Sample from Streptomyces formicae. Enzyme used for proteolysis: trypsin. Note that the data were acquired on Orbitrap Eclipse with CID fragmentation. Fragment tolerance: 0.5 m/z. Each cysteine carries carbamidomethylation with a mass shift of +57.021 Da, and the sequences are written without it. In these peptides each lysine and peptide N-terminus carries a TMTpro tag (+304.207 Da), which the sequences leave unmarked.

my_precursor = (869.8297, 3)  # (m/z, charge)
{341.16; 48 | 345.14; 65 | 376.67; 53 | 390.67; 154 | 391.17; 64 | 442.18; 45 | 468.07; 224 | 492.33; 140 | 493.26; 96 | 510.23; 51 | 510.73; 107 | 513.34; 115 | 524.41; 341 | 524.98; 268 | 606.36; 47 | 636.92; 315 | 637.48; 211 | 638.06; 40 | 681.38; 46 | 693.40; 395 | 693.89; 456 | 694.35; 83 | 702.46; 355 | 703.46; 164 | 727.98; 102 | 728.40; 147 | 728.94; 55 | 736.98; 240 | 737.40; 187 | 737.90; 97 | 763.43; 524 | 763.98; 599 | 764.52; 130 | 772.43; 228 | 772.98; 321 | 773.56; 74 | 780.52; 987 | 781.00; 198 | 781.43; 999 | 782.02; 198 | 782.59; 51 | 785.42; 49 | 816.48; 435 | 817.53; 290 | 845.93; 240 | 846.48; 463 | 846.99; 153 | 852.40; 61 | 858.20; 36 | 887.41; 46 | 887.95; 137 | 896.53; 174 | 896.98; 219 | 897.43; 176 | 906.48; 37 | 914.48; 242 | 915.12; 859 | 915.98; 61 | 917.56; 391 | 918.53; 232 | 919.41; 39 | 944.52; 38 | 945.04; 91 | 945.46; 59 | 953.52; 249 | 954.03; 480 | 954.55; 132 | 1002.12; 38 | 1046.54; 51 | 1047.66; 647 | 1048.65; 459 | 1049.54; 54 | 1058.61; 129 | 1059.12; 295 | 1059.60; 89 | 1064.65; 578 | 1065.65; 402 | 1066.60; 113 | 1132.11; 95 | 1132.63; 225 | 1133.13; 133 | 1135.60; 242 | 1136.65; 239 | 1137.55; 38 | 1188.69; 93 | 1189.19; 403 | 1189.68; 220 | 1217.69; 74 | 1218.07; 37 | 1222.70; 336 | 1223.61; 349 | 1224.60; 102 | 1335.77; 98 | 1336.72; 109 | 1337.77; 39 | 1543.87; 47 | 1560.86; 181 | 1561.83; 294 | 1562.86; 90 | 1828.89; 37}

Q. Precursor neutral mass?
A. Computed: 2606.467 Da. Method: (m/z − 1.00728) × 3.

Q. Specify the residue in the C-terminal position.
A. That is arginine (R).

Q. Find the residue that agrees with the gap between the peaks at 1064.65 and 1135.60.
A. Taking the difference yields 70.95, in agreement with alanine (A), residue mass 71.04.

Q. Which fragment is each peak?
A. {"341.16": "b4^2", "345.14": "y3", "390.67": "b5^2", "442.18": "b1", "468.07": "b7^2", "492.33": "y4", "513.34": "b2", "524.41": "b8^2", "636.92": "b11^2", "681.38": "b4", "693.89": "b12^2", "702.46": "y6", "703.46": "y6 13C", "727.98": "b13-18^2", "736.98": "b13^2", "780.52": "b5", "781.43": "y15^2", "816.48": "y7", "817.53": "y7 13C", "846.48": "b15^2", "896.98": "b16^2", "914.48": "y18^2", "917.56": "y8", "918.53": "y8 13C", "944.52": "b17-18^2", "954.03": "b17^2", "1002.12": "b18^2", "1046.54": "y9-18", "1047.66": "b8", "1048.65": "b8 13C", "1058.61": "b19^2", "1064.65": "y9", "1065.65": "y9 13C", "1132.11": "b20^2", "1135.60": "y10", "1188.69": "b21^2", "1222.70": "y11", "1335.77": "y12", "1543.87": "b14", "1560.86": "y15"}

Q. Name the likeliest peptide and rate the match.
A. HAPAVPGLPGALSAFTNPIFLGR (99%)

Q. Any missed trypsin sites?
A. No.

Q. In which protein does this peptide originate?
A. Putative secreted protein (KY5_3505, A0A291QAL8), residues 507 to 529.

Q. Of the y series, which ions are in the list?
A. y3, y4, y6, y7, y8, y9, y10, y11, y12, y15 and y18.

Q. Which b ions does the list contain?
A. b1, b2, b4, b5, b7, b8, b11, b12, b13, b14, b15, b16, b17, b18, b19, b20 and b21.